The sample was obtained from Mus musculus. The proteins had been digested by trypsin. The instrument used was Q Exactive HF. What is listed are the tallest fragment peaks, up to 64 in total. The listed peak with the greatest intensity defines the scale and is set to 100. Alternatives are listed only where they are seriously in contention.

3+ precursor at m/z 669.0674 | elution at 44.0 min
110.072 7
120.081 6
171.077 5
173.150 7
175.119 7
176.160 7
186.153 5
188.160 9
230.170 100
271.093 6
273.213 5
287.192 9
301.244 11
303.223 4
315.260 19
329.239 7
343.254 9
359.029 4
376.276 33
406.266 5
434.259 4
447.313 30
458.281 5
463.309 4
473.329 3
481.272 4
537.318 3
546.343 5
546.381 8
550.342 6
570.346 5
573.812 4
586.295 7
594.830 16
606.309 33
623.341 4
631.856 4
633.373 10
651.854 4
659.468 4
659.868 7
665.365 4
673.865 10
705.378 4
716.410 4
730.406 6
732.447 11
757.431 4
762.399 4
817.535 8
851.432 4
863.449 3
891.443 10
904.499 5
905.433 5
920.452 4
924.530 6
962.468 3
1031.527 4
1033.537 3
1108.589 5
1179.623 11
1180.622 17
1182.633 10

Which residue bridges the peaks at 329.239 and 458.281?
Spacing 129.042 -> glutamate (E), residue mass 129.043.

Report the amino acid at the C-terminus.
Lysine, written K.

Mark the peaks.
376.276 is y1 +K(+229.16), 447.313 is y2 +A, 546.381 is y3 +V, 659.468 is y4 +L, 817.535 is y6 +GT, 329.239 is b1 +(+229.16)-V, 458.281 is b2 +E, 537.318 is b5²⁺ +K(+229.16)EE, 594.830 is b6²⁺ +D, 623.341 is b7²⁺ +G, 673.865 is b8²⁺ +T, 730.406 is b9²⁺ +L, 301.244 is a1, 230.170 is whole tag

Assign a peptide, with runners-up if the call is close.
(+229.16)-VEK(+229.16)EEDGTLVAK(+229.16)
Est. probability: 99%

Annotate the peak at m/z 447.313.
The m/z 447.313 peak is y2, meaning the last 2 residues (AK), charge 1+.

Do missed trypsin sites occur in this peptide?
Cleavage was missed after K3, for a total of 1.

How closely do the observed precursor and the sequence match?
Theory gives m/z 669.0643; the error is then +4.6 ppm.

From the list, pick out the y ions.
y1, y2, y3, y4 and y6.